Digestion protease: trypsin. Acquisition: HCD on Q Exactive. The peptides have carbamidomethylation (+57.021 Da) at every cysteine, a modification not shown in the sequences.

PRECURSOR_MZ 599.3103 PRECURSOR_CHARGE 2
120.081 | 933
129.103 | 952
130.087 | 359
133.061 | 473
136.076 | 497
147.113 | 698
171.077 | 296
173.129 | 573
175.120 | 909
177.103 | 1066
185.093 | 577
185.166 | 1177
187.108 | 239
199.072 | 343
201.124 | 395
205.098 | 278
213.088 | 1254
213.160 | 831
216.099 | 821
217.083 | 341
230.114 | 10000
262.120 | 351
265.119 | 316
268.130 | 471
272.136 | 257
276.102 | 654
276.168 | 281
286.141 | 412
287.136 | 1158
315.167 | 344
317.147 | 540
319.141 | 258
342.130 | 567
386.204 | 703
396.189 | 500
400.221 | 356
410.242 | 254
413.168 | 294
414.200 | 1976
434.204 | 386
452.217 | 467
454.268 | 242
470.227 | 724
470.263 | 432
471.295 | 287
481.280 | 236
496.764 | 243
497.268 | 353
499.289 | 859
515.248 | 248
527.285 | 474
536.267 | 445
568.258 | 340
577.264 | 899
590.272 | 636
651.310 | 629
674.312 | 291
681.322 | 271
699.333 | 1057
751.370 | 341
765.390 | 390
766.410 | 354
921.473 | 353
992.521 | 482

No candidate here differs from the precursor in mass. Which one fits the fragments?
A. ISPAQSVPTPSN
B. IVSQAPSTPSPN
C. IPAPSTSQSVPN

B, sequence IVSQAPSTPSPN.

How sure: 0.99
Explained peaks:
y1 133.061
y2 230.114
y3 317.147
y4 414.200
y5 515.248
y7 699.333
b2 213.160
b5 499.289
y2-17 213.088
y4-18 396.189
y7-18 681.322
b4-18 410.242
b5-18 481.280
b8-18 766.410
a2 185.166
a5 471.295
int PS 185.093
int VS 187.108
int SQ 216.099
int PST-18 268.130
int PST 286.141
int SQA 287.136
int VSQ 315.167
int VSQA 386.204
int PSTPS 470.227